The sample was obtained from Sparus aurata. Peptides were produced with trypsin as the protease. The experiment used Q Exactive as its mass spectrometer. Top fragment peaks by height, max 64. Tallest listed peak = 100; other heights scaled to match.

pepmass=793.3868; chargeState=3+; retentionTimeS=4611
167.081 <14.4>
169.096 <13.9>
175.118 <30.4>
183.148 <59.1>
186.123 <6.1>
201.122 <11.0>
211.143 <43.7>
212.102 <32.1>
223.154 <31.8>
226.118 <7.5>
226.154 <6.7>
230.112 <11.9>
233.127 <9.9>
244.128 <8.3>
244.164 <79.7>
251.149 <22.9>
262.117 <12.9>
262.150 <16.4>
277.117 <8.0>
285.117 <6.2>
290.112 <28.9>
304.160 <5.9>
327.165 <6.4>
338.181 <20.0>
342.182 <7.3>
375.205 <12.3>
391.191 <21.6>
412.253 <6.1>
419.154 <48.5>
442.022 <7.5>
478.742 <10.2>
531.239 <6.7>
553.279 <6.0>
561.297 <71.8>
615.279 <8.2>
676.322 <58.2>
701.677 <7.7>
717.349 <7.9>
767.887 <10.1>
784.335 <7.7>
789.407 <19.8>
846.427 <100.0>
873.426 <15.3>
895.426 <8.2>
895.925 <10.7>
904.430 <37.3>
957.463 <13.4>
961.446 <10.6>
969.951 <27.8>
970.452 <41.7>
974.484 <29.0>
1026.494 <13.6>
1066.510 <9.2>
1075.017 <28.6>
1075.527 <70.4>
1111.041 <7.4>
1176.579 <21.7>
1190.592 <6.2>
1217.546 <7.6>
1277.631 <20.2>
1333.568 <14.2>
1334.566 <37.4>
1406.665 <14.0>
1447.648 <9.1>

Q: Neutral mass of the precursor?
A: From (m/z − 1.00728) × 3 we get 2377.139 Da.

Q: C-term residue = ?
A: Residue: arginine (R).

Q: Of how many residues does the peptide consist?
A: 23 residues long.

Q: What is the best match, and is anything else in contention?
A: GTAPLMGTDKETTTQGLDGLSER
Match confidence: firm, 99%

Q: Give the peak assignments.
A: 175.118 [y1]; 304.160 [y2]; 391.191 [y3]; 561.297 [y5]; 676.322 [y6]; 789.407 [y7]; 846.427 [y8]; 974.484 [y9]; 1075.527 [y10]; 1176.579 [y11]; 1277.631 [y12]; 1406.665 [y13]; 767.887 [y14++]; 904.430 [y17++]; 969.951 [y18++]; 1026.494 [y19++]; 1075.017 [y20++]; 230.112 [b3]; 327.165 [b4]; 244.128 [y4-NH3++]; 957.463 [y9-NH3]; 478.742 [y9-H2O++]; 895.426 [y17-H2O++]; 895.925 [y17-NH3++]; 961.446 [y18-NH3++]; 1066.510 [y20-NH3++]; 212.102 [b3-H2O]; 553.279 [b6-H2O]; 169.096 [int. AP]; 183.148 [int. PL-CO]; 201.122 [int. LS]; 211.143 [int. PL]; 342.182 [int. PLM]; 615.279 [int. PLMGTD]; 970.452 [y18++ 13C]

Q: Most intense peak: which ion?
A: The ion y8 gives the peak at m/z 846.427; it corresponds to the last 8 residues (GLDGLSER), charge 1+.

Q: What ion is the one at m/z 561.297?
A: Assignment for m/z 561.297: y5, i.e. the last 5 residues (GLSER), charge 1+.

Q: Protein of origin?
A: Fructose-bisphosphate aldolase B (aldob, P53447), residues 112 to 134.